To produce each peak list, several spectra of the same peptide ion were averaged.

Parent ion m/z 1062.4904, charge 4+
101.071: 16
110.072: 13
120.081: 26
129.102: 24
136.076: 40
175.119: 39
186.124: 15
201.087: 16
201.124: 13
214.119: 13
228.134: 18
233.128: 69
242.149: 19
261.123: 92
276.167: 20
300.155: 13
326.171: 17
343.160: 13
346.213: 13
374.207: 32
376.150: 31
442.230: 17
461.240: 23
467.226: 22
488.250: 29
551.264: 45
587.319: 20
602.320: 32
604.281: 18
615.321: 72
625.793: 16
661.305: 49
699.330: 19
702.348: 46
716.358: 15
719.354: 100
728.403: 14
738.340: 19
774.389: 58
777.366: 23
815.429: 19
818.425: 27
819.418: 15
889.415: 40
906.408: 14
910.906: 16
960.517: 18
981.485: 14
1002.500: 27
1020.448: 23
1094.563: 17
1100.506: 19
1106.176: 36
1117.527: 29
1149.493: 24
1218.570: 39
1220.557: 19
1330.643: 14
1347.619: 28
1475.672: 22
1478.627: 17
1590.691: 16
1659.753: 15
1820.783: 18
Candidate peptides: {"LDPYIN(deam)VDPGTM(ox)SPIQHGEVFVTEDGAETDLDLGHYER": "75%", "LDPYINVDPGTM(ox)SPIQ(deam)HGEVFVTEDGAETDLDLGHYER": "15%"}
Protein: CTP synthase (pyrG, P0A7E5)
Protein positions: 41-78
Organism: Escherichia coli
Identified fragments for the leading candidate: 774.389 = y6 | 661.305 = y5 | 889.415 = y7 | 136.076 = Y immonium | 1218.570 = y10 | 175.119 = y1 | 1106.176 = y30 3+ | 374.207 = int. PYI | 602.320 = b5 | 376.150 = int. DPY | 1117.527 = y9 | 1347.619 = y11 | 1002.500 = y8 | 120.081 = F immonium | 467.226 = y3 | 1475.672 = y13 | 738.340 = y13 2+ | 699.330 = b6-H2O | 1100.506 = y9-NH3 | 604.281 = y4 | 1820.783 = y16 | 326.171 = b3 | 101.071 = Q immonium | 1590.691 = y14 | 910.906 = y16 2+ | 201.124 = a2 | 346.213 = int. VFV | 110.072 = H immonium

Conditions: Sample from Escherichia coli. The spectra were recorded with HCD fragmentation.